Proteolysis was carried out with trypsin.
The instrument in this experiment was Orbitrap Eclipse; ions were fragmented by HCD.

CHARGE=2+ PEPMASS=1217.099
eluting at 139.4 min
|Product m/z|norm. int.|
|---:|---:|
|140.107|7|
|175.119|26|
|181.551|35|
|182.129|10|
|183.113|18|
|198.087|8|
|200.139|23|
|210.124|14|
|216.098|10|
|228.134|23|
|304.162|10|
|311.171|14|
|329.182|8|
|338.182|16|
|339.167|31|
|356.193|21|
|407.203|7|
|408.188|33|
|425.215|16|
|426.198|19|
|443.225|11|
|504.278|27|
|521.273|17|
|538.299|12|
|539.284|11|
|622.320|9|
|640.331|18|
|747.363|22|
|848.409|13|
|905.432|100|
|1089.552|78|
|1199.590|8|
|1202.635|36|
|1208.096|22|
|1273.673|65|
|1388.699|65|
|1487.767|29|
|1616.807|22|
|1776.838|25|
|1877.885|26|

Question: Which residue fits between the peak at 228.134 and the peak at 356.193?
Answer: Gap: 128.059 | Match: glutamine (Q) | Residue mass: 128.059

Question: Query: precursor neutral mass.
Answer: Using (m/z − 1.00728) × 2, the mass is 2432.183 Da.

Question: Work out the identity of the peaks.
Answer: 175.119 y1 +R | 304.162 y2 +E | 504.278 y4 +SL | 747.363 y6 +NE | 848.409 y7 +T | 905.432 y8 +G | 1089.552 y9 +K[+56.0262] | 1202.635 y10 +L | 1273.673 y11 +A | 1388.699 y12 +D | 1487.767 y13 +V | 1616.807 y14 +E | 1776.838 y15 +C[+57.0215] | 1877.885 y16 +T | 228.134 b2 +QV | 356.193 b3 +Q | 443.225 b4 +S | 210.124 b2-H2O | 338.182 b3-H2O | 339.167 b3-NH3 | 425.215 b4-H2O | 426.198 b4-NH3 | 538.299 b5-H2O | 539.284 b5-NH3 | 640.331 b6-NH3 | 200.139 a2 | 1208.096 p-H2O 2+ | 198.087 internal QS-H2O | 216.098 internal QS | 311.171 internal QSL-H2O | 329.182 internal QSL

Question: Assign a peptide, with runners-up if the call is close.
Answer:
  QVQSLTC[+57.0215]EVDALK[+56.0262]GTNESLER, 90%

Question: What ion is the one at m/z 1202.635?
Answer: The peak at m/z 1202.635 is the ion y10, which here means the last 10 residues (LKGTNESLER), charge 1+.

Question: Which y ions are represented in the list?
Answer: y1, y2, y4, y6, y7, y8, y9, y10, y11, y12, y13, y14, y15 and y16.